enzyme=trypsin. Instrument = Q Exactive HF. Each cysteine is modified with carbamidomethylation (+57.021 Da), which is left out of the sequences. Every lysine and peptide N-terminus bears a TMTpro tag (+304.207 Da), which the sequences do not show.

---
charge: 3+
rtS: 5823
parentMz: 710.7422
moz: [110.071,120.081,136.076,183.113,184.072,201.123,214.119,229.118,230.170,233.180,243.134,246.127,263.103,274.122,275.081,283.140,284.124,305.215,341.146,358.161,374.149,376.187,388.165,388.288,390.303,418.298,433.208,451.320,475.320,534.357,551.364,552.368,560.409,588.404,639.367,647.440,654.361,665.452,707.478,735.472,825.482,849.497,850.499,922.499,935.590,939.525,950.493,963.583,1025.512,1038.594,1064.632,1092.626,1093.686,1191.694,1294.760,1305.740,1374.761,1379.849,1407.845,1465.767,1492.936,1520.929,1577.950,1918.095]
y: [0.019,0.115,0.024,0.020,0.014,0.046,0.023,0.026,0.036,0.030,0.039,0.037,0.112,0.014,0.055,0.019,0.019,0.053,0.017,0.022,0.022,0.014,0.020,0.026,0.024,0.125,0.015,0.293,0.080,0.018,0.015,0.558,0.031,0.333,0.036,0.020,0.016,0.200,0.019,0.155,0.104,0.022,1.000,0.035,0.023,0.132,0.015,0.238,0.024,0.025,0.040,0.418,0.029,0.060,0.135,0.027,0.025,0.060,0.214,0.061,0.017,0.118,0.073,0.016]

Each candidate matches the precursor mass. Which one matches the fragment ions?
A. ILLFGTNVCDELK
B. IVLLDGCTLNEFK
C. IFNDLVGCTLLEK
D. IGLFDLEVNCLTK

D, sequence IGLFDLEVNCLTK. b and y ions matched to peaks: 2 for A, 2 for B, 2 for C and 16 for D.

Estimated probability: 99%
Assignments: 850.499 is b5, 552.368 is y2, 1092.626 is b7, 588.404 is b3, 451.320 is y1, 963.583 is b6, 665.452 is y3, 735.472 is b4, 939.525 is y5, 418.298 is b1, 120.081 is immonium F, 263.103 is internal FD, 825.482 is y4, 475.320 is b2, 1465.767 is b10, 1191.694 is b8, 275.081 is internal NC, 305.215 is tag ion, 201.123 is internal DL-CO, 1064.632 is a7, 243.134 is internal LE, 246.127 is internal CL-CO, 922.499 is y5-NH3, 560.409 is a3, 1305.740 is b9, 229.118 is internal DL, 1038.594 is y6, 390.303 is a1, 935.590 is a6, 214.119 is internal VN, 358.161 is internal DLE, 374.149 is internal VNC, 388.165 is internal NCL, 647.440 is y3-H2O, 707.478 is a4, 534.357 is y2-H2O, 433.208 is internal GLFD, 274.122 is internal CL, 376.187 is internal LFD